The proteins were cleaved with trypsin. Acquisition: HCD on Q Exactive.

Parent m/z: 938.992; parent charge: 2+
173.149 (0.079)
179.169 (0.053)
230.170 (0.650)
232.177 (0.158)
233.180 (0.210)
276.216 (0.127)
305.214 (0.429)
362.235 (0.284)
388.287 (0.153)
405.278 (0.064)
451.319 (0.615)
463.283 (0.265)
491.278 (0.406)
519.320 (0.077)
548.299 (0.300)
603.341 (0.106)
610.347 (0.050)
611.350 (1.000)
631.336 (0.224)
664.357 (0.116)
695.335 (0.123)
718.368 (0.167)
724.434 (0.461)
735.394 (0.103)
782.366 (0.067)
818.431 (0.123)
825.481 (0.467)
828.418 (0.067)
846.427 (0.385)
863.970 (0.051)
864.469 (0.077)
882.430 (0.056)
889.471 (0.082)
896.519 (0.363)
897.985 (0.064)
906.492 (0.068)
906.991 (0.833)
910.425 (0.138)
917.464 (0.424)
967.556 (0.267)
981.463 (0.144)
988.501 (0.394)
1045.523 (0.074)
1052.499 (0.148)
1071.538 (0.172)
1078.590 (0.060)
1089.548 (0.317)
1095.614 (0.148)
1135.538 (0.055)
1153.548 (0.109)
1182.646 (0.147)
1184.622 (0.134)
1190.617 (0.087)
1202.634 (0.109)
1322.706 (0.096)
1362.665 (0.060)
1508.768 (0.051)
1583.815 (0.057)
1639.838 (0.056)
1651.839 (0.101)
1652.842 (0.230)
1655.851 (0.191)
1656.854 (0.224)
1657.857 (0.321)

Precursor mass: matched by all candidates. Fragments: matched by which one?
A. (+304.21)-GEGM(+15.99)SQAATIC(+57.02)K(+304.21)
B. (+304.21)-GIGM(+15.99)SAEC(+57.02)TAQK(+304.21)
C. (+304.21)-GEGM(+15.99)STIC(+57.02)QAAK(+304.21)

Answer: A, (+304.21)-GEGM(+15.99)SQAATIC(+57.02)K(+304.21). The number of matched b and y ions is 17 for A, 2 for B and 8 for C.

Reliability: confident
Peak assignments: 305.21 [cleaved tag], 362.24 [b1], 451.32 [y1], 463.28 [a2], 491.28 [b2], 548.30 [b3], 611.35 [y2], 631.34 [b4-CH4SO], 695.34 [b4], 718.37 [b5-CH4SO], 724.43 [y3], 782.37 [b5], 825.48 [y4], 846.43 [b6-CH4SO], 882.43 [a6], 896.52 [y5], 906.99 [precursor-CH4SO^2], 910.43 [b6], 917.46 [b7-CH4SO], 967.56 [y6], 981.46 [b7], 988.50 [b8-CH4SO], 1052.50 [b8], 1078.59 [y7-NH3], 1089.55 [b9-CH4SO], 1095.61 [y7], 1135.54 [b9-H2O], 1153.55 [b9], 1182.65 [y8], 1202.63 [b10-CH4SO], 1322.71 [y10-CH4SO], 1362.67 [b11-CH4SO]